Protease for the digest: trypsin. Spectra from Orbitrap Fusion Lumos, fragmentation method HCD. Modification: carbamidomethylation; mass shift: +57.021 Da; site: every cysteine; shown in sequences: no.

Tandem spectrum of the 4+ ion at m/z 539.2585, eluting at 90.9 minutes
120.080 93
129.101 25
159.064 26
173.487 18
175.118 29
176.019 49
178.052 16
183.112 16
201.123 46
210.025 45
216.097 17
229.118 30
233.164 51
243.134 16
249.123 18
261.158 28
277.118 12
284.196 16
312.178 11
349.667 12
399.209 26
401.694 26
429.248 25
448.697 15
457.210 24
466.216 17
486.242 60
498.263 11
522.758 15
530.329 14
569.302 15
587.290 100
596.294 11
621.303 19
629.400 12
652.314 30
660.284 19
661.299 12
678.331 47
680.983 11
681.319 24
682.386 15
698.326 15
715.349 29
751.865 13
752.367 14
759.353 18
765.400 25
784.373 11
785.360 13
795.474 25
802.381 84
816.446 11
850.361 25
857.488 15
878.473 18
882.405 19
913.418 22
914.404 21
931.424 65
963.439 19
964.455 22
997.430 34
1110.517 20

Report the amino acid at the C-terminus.
Arginine [R].

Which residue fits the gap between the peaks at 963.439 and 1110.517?
Measured gap 147.078 versus residue mass 147.068: a match to phenylalanine (F).

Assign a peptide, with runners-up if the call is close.
IDNSKEFEFIESQTSSHR
ID confidence: 0.99

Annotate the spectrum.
[(120.080, "immonium F"), (175.118, "y1"), (201.123, "a2"), (216.097, "int SQ"), (229.118, "b2"), (233.164, "int FI-CO"), (243.134, "int IE"), (249.123, "int EF-CO"), (261.158, "int FI"), (277.118, "int EF"), (312.178, "y2"), (349.667, "y6-NH3(2+)"), (399.209, "y3"), (401.694, "y7(2+)"), (457.210, "y8-H2O(2+)"), (466.216, "y8(2+)"), (486.242, "y4"), (522.758, "y9(2+)"), (587.290, "y5"), (596.294, "y10(2+)"), (680.983, "y17(3+)"), (681.319, "y17(3+) iso1"), (698.326, "y6-NH3"), (715.349, "y6"), (784.373, "b13(2+)"), (785.360, "y7-NH3"), (802.381, "y7"), (913.418, "y8-H2O"), (914.404, "y8-NH3"), (931.424, "y8"), (963.439, "b8"), (1110.517, "b9")]

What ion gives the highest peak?
m/z 587.290 is identified as y5, representing the last 5 residues (TSSHR), charge 1+.

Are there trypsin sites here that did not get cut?
1 (after K5).

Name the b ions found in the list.
b2, b8, b9 and b13.

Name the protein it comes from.
C-type lectin domain family 7 member A (Clec7a, Q6QLQ4), residues 157 to 174.